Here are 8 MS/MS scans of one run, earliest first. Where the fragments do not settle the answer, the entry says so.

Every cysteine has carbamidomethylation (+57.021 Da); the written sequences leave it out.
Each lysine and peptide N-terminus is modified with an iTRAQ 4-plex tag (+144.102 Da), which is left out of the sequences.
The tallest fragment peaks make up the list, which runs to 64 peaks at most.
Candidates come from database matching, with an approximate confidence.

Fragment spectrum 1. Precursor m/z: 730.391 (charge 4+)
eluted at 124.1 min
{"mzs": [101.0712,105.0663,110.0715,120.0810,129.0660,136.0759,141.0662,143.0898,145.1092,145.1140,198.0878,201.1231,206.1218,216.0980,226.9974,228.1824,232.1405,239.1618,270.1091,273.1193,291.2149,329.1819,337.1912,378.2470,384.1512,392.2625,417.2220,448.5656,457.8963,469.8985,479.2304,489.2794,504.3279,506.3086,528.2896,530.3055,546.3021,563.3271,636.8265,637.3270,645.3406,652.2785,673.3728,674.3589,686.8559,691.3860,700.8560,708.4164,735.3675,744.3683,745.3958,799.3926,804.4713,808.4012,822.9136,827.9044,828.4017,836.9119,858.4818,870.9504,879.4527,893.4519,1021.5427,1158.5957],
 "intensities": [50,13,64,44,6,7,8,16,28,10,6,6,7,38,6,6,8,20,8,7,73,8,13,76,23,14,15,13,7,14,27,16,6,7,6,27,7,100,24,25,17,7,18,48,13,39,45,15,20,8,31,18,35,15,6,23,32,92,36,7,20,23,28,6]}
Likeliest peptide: SQGLSQLYHNQSQGLLSQLQGQSK picked at isotope +1 (confidence 98%)
Fragment assignments: [(291.2149, "y1"), (378.2470, "y2"), (506.3086, "y3"), (563.3271, "y4"), (691.3860, "y5"), (804.4713, "y6"), (232.1405, "b1"), (417.2220, "b3"), (530.3055, "b4"), (745.3958, "b6"), (858.4818, "b7"), (1021.5427, "b8"), (1158.5957, "b9"), (636.8265, "b10++"), (700.8560, "b11++"), (744.3683, "b12++"), (808.4012, "b13++"), (836.9119, "b14++"), (893.4519, "b15++"), (489.2794, "y3-NH3"), (546.3021, "y4-NH3"), (673.3728, "y5-H2O"), (674.3589, "y5-NH3"), (337.1912, "y5-H2O++"), (735.3675, "b12-H2O++"), (799.3926, "b13-H2O++"), (827.9044, "b14-H2O++"), (828.4017, "b14-NH3++"), (198.0878, "int. SQ-H2O"), (201.1231, "int. LS"), (216.0980, "int. SQ"), (273.1193, "int. SQG"), (329.1819, "int. LSQ"), (101.0712, "immonium Q"), (110.0715, "immonium H"), (136.0759, "immonium Y"), (145.1092, "cleaved tag"), (637.3270, "b10++ isotope")]

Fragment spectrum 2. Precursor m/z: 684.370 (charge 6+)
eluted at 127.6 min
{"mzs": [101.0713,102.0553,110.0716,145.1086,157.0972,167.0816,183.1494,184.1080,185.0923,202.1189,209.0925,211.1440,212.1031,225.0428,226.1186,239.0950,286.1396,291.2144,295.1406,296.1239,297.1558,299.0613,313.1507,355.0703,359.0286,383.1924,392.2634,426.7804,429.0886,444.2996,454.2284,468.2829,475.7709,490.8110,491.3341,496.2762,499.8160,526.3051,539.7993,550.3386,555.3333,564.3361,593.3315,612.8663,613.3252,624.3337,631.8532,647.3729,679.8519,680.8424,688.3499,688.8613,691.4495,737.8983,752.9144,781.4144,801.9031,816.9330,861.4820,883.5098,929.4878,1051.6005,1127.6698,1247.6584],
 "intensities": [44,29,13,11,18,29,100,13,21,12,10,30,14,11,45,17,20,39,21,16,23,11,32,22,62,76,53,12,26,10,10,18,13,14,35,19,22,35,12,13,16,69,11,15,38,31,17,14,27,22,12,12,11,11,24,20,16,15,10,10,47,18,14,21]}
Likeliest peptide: KIS(ph)LGTQEPSQPLPLGDLPQASVQGSELNYHRK picked at isotope +1 (confidence 70%); or KISLGT(ph)QEPSQPLPLGDLPQASVQGSELNYHRK picked at isotope +1 (confidence 20%)
The site of the modification is ambiguous.
Fragment assignments (first sequence): [(291.2144, "y1"), (861.4820, "y5"), (1247.6584, "y9"), (624.3337, "y9++"), (737.8983, "y11++"), (781.4144, "y12++"), (816.9330, "y13++"), (929.4878, "y15++"), (613.3252, "b8++"), (679.8519, "y10-NH3++"), (475.7709, "b6-H2O++"), (499.8160, "b7-H3PO4++"), (539.7993, "b7-H2O++"), (1127.6698, "b8-H3PO4"), (564.3361, "b8-H3PO4++"), (612.8663, "b9-H3PO4++"), (286.1396, "int. LGD"), (295.1406, "int. PSQ-H2O"), (297.1558, "int. PQA"), (313.1507, "int. PSQ"), (383.1924, "int. PLGD"), (454.2284, "int. DLPQ"), (496.2762, "int. PLGDL"), (593.3315, "int. PLPLGD"), (101.0713, "immonium Q"), (102.0553, "immonium E"), (110.0716, "immonium H"), (145.1086, "cleaved tag")]

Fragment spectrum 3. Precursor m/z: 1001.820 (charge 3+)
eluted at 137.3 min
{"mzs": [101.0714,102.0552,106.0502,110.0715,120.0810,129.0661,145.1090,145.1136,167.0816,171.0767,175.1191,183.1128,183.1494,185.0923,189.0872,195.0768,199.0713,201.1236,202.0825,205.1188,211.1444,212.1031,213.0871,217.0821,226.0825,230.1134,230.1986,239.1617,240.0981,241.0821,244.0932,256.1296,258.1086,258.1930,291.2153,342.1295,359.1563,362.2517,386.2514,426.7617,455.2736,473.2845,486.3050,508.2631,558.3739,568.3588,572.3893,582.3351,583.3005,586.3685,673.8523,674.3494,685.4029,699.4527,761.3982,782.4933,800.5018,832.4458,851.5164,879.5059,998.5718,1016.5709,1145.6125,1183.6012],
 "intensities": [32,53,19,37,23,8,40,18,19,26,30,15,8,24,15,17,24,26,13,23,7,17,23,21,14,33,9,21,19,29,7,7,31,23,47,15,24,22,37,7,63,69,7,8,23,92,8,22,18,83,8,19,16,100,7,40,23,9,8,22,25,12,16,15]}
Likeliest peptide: LQSLLTS(ph)QENSSTTSPARNSLTQEVS picked at isotope +1 (confidence 40%); or LQSLLTSQENSSTTSPARNS(ph)LTQEVS picked at isotope +1 (confidence 15%); or LQSLLTSQENSSTTSPARNSLT(ph)QEVS picked at isotope +1 (confidence 10%); or LQSLLTS(ph)Q(deam)ENSSTTSPARNSLTQEVS (confidence 5%)
Fragment assignments (first sequence): [(106.0502, "y1"), (205.1188, "y2"), (258.1930, "b1"), (386.2514, "b2"), (473.2845, "b3"), (586.3685, "b4"), (699.4527, "b5"), (800.5018, "b6"), (508.2631, "y9-H2O++"), (1183.6012, "y11-H2O"), (455.2736, "b3-H2O"), (568.3588, "b4-H2O"), (782.4933, "b6-H2O"), (230.1986, "a1"), (558.3739, "a4"), (256.1296, "int. SPA"), (359.1563, "int. TQE"), (101.0714, "immonium Q"), (102.0552, "immonium E"), (145.1090, "cleaved tag")]

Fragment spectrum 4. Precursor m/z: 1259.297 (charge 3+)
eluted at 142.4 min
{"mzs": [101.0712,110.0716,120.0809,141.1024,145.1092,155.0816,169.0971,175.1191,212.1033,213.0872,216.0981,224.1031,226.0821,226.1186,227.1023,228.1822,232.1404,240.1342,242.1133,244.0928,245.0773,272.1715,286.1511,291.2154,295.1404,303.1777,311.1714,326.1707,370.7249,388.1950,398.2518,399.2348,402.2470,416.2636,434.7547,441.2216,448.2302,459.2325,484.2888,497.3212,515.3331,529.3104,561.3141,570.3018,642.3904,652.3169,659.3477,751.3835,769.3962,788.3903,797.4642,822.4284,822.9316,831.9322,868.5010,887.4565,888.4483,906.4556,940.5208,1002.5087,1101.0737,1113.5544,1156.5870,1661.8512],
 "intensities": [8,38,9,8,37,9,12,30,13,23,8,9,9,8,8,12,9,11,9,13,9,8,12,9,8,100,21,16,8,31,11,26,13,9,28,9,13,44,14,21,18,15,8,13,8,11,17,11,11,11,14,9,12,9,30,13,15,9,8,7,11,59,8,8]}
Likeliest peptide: SSS(ph)APNVHINTIEPVNIDEKFPEVELQDQR picked at isotope +2 (confidence 60%); or SS(ph)SAPNVHINTIEPVNIDEKFPEVELQDQR picked at isotope +2 (confidence 25%)
The site of the modification is ambiguous.
Fragment assignments (first sequence): [(175.1191, "y1"), (303.1777, "y2"), (659.3477, "y5"), (788.3903, "y6"), (887.4565, "y7"), (1113.5544, "y9"), (1661.8512, "y12"), (1002.5087, "y15++"), (232.1404, "b1"), (286.1511, "y2-NH3"), (822.4284, "y12-H2O++"), (1156.5870, "y18-NH3++"), (388.1950, "b3-H3PO4"), (459.2325, "b4-H3PO4"), (769.3962, "b7-H3PO4"), (906.4556, "b8-H3PO4"), (141.1024, "int. AP-CO"), (169.0971, "int. AP"), (212.1033, "int. PN"), (216.0981, "int. NT"), (227.1023, "int. EP"), (244.0928, "int. QD"), (245.0773, "int. DE"), (311.1714, "int. PNV"), (326.1707, "int. EPV"), (402.2470, "int. EK"), (448.2302, "int. PNVH"), (561.3141, "int. PNVHI"), (101.0712, "immonium Q"), (110.0716, "immonium H"), (120.0809, "immonium F"), (145.1092, "cleaved tag"), (822.9316, "y12-H2O++ isotope")]

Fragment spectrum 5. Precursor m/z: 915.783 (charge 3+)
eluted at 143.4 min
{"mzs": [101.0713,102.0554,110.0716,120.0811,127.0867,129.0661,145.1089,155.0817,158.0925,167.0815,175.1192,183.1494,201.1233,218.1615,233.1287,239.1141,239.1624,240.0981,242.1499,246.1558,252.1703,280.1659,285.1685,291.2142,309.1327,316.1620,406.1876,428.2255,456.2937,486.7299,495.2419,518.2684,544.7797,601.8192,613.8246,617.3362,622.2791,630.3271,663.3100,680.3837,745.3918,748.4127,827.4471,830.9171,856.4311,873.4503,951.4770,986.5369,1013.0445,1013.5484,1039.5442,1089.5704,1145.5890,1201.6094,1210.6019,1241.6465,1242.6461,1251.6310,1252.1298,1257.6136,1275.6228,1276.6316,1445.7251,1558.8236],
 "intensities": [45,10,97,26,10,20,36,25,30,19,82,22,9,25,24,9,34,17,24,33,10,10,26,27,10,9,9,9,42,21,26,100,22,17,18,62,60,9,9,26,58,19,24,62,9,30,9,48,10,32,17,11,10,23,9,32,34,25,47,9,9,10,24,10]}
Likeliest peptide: TCFS(ph)PNRVIGLSSDLQQVGGASAR picked at isotope +1 (confidence 98%)
Fragment assignments: [(175.1192, "y1"), (518.2684, "y6"), (617.3362, "y7"), (745.3918, "y8"), (873.4503, "y9"), (986.5369, "y10"), (1275.6228, "y13"), (1445.7251, "y15"), (1558.8236, "y16"), (1013.0445, "y20++"), (246.1558, "b1"), (406.1876, "b2"), (158.0925, "y1-NH3"), (316.1620, "y3-NH3"), (856.4311, "y9-NH3"), (428.2255, "y9-H2O++"), (1257.6136, "y13-H2O"), (622.2791, "b4-H3PO4"), (495.2419, "b7-H3PO4++"), (544.7797, "b8-H3PO4++"), (1201.6094, "b9-H3PO4"), (830.9171, "b14-H3PO4++"), (951.4770, "b16-H3PO4++"), (218.1615, "a1"), (129.0661, "int. GA"), (201.1233, "int. LS"), (242.1499, "int. LQ"), (101.0713, "immonium Q"), (120.0811, "immonium F"), (145.1089, "cleaved tag"), (1013.5484, "y20++ isotope"), (1276.6316, "y13 isotope")]

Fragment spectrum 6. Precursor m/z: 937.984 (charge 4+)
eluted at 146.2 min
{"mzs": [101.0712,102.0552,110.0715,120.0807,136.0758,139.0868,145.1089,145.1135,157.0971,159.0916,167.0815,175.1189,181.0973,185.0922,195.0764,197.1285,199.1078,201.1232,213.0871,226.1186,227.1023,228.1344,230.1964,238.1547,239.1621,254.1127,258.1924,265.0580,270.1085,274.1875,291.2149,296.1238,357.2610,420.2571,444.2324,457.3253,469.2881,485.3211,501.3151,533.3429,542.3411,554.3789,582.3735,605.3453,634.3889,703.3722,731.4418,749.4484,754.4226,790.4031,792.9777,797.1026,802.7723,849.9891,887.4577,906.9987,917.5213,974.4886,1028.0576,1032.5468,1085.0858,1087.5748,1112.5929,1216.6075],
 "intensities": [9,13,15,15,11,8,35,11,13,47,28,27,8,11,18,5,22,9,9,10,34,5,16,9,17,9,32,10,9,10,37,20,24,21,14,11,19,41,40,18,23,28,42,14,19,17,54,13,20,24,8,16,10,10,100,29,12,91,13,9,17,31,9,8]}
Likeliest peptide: LVQGPDSTGILKAEDLENVS(ph)PEISPSSDNIVR picked at isotope +1 (confidence 98%)
Fragment assignments: [(175.1189, "y1"), (274.1875, "y2"), (501.3151, "y4"), (703.3722, "y6"), (790.4031, "y7"), (887.4577, "y8"), (444.2324, "y8++"), (974.4886, "y9"), (1087.5748, "y10"), (1216.6075, "y11"), (258.1924, "b1"), (357.2610, "b2"), (485.3211, "b3"), (542.3411, "b4"), (754.4226, "b6"), (1112.5929, "b10"), (749.4484, "b12++"), (906.9987, "b15++"), (1028.0576, "b17++"), (1085.0858, "b18++"), (230.1964, "a1"), (457.3253, "a3"), (157.0971, "int. SP-CO"), (167.0815, "int. SP-H2O"), (185.0922, "int. SP"), (199.1078, "int. PE-CO"), (201.1232, "int. IS"), (213.0871, "int. PD"), (227.1023, "int. PE"), (228.1344, "int. VQ"), (265.0580, "int. S(ph)P"), (270.1085, "int. GPD"), (101.0712, "immonium Q"), (102.0552, "immonium E"), (145.1089, "cleaved tag")]

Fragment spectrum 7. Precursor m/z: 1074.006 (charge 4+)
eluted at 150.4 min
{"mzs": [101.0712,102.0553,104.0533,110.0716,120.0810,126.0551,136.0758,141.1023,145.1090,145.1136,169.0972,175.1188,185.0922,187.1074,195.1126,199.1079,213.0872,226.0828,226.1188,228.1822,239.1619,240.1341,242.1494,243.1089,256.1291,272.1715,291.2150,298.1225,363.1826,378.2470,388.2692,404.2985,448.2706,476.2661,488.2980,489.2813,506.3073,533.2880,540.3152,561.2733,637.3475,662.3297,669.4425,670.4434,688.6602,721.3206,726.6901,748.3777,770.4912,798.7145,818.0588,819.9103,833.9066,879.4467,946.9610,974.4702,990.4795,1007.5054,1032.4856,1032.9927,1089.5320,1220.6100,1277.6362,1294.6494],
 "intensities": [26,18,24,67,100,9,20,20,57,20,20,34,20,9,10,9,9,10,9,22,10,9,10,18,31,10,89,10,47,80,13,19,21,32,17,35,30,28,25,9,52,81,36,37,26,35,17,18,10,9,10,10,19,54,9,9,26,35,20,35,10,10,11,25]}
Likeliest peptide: SMIGEPTNFVHTAHVGS(ph)GDLFSGMNSVSSIQNQMQSK picked at isotope +2 (confidence 60%); or SMIGEPTNFVHTAHVGSGDLFS(ph)GMNSVSSIQNQMQSK picked at isotope +2 (confidence 5%); or SMIGEPTNFVHTAHVGS(ph)GDLFSGMN(deam)SVSSIQNQMQSK picked at isotope +1 (confidence 5%); or SMIGEPTNFVHTAHVGSGDLFSGMNS(ph)VSSIQNQMQSK picked at isotope +2 (confidence 5%)
Fragment assignments (first sequence): [(291.2150, "y1"), (378.2470, "y2"), (506.3073, "y3"), (637.3475, "y4"), (879.4467, "y6"), (1007.5054, "y7"), (1294.6494, "y10"), (363.1826, "b2"), (476.2661, "b3"), (533.2880, "b4"), (662.3297, "b5"), (974.4702, "b8"), (1220.6100, "b10"), (833.9066, "b14++"), (721.3206, "b19+++"), (488.2980, "y3-H2O"), (489.2813, "y3-NH3"), (748.3777, "y5-NH3"), (990.4795, "y7-NH3"), (1277.6362, "y10-NH3"), (1032.4856, "b19-H3PO4++"), (448.2706, "a3"), (169.0972, "int. SV-H2O"), (187.1074, "int. SV"), (199.1079, "int. PT"), (242.1494, "int. IQ"), (243.1089, "int. QN"), (101.0712, "immonium Q"), (102.0553, "immonium E"), (104.0533, "immonium M"), (110.0716, "immonium H"), (120.0810, "immonium F"), (145.1090, "cleaved tag"), (1032.9927, "b19-H3PO4++ isotope")]

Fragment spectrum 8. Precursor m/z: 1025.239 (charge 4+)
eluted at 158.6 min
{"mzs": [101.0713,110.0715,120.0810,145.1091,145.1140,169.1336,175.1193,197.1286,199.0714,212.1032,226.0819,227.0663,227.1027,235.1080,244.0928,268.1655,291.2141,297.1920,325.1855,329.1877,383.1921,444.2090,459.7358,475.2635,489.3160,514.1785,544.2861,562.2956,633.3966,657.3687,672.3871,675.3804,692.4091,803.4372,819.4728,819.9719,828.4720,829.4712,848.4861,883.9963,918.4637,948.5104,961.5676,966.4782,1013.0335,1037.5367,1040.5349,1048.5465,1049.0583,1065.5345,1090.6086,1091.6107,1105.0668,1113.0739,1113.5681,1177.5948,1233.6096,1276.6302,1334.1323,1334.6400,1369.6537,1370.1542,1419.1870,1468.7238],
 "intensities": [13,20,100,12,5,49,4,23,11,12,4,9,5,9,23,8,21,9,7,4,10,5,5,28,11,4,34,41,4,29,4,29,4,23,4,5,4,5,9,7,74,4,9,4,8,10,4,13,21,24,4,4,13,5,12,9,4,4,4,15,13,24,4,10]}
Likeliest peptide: TTQSLQDFPVADS(ph)EEEAEEEFQKELSQWRK picked at isotope +1 (confidence 99%)
Fragment assignments: [(291.2141, "y1"), (633.3966, "y3"), (848.4861, "y5"), (961.5676, "y6"), (1090.6086, "y7"), (819.4728, "y10++"), (883.9963, "y11++"), (948.5104, "y12++"), (1013.0335, "y13++"), (1048.5465, "y14++"), (1113.0739, "y15++"), (1177.5948, "y16++"), (475.2635, "b3"), (562.2956, "b4"), (675.3804, "b5"), (803.4372, "b6"), (918.4637, "b7"), (1065.5345, "b8"), (1233.6096, "y17-NH3++"), (1276.6302, "y18-H3PO4++"), (1334.1323, "y19-H3PO4++"), (1369.6537, "y20-H3PO4++"), (1419.1870, "y21-H3PO4++"), (544.2861, "b4-H2O"), (657.3687, "b5-H2O"), (1037.5367, "a8"), (169.1336, "int. PV-CO"), (197.1286, "int. PV"), (244.0928, "int. QD"), (268.1655, "int. PVA"), (383.1921, "int. PVAD"), (444.2090, "int. SLQD"), (101.0713, "immonium Q"), (120.0810, "immonium F"), (145.1091, "cleaved tag"), (819.9719, "y10++ isotope"), (1091.6107, "y7 isotope"), (1113.5681, "y15++ isotope"), (1334.6400, "y19-H3PO4++ isotope"), (1370.1542, "y20-H3PO4++ isotope")]

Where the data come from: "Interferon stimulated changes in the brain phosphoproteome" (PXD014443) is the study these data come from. Sample species: Mus musculus. Recorded for this sample: material: primary astrocytes; extract: singly phosphorylated peptides; fraction: 2. The digest was prepared with trypsin. Instrument of acquisition: Q Exactive.